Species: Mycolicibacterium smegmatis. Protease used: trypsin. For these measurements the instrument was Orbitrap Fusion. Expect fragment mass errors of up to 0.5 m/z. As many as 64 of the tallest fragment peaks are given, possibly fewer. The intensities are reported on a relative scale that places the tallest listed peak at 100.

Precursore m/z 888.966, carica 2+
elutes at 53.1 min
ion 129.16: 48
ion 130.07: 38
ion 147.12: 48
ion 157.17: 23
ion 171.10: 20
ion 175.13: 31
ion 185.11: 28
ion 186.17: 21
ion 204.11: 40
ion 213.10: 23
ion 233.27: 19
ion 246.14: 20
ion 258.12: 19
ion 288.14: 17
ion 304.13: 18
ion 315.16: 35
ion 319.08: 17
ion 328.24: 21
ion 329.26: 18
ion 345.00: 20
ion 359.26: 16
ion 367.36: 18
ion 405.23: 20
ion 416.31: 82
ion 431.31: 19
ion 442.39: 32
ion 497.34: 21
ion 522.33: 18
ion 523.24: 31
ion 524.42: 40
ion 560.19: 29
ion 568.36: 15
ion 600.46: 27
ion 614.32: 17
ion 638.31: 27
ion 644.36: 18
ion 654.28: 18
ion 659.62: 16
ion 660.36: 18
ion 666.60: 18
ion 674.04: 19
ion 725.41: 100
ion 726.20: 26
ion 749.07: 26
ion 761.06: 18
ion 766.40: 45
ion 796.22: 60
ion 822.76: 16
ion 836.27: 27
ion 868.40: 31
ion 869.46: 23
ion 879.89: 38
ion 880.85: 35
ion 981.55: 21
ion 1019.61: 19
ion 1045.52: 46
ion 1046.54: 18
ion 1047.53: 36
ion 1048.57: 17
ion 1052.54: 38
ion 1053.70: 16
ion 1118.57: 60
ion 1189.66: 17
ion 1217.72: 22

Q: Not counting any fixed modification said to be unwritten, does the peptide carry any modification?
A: None to report.

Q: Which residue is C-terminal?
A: Lysine, K.

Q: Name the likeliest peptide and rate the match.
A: RTALFNSGAEAVENAVK, probability 99%

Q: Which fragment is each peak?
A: 129.16 [a1], 147.12 [y1], 246.14 [y2], 258.12 [b2], 431.31 [y4], 442.39 [b4], 524.42 [b10²⁺], 560.19 [y5], 674.04 [b13²⁺], 766.40 [b15²⁺], 879.89 [prec-H2O²⁺], 1047.53 [b10], 1048.57 [b10 isotope], 1118.57 [b11], 1189.66 [a12], 1217.72 [b12]

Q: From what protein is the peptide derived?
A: 4-aminobutyrate aminotransferase (gabT, I7FWM6), residues 126 to 142.

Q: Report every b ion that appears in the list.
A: b2, b4, b10, b11, b12, b13 and b15.

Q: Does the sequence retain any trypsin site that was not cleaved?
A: Missed after R1; count 1.